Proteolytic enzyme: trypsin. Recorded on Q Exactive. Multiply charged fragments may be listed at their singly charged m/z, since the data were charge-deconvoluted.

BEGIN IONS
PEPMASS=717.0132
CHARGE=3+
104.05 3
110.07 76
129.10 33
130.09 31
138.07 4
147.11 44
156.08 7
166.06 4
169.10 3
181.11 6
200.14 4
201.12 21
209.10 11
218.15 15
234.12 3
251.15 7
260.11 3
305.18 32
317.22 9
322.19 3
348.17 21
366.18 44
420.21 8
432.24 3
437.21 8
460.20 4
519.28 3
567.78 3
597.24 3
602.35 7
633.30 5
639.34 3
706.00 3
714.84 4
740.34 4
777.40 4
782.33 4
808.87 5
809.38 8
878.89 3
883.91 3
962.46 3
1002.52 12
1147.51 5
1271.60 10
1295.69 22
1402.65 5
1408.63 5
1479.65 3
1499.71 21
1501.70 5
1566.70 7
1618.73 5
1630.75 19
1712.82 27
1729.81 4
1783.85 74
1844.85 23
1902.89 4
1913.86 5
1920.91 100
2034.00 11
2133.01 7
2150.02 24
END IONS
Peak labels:
- M immonium, 104.05
- H immonium, 110.07
- y1-H2O, 129.10
- y1-NH3, 130.09
- y1, 147.11
- PA internal, 169.10
- HA-CO internal, 181.11
- y2-H2O, 200.14
- a2, 201.12
- HA internal, 209.10
- y2, 218.15
- LH internal, 251.15
- y3, 305.18
- LHA internal, 322.19
- b3-H2O, 348.17
- b3, 366.18
- y4, 420.21
- b4, 437.21
- y5, 519.28
- b5, 597.24
- y12-H2O^2+, 639.34
- b12^2+, 714.84
- y16-NH3^2+, 883.91
- y10, 1002.52
- b9, 1147.51
- y12, 1295.69
- b13, 1499.71
- b14, 1630.75
- y15, 1712.82
- b15, 1729.81
- y16, 1783.85
- b16, 1844.85
- y17-H2O, 1902.89
- b17-H2O, 1913.86
- y17, 1920.91
- y18, 2034.00
Best hit: DLHAC[+57.0215]QEHRPALAMVDSAK - confident
PTMs: carbamidomethylation on C5
Monoisotopic mass: 2148.0204 Da
Intensity explained: 82%
Bond coverage: 14 of 18
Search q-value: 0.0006
Neutral mass: 2148.018 Da
Order taken from the database: Q6-E7, H8-R9, P10-L12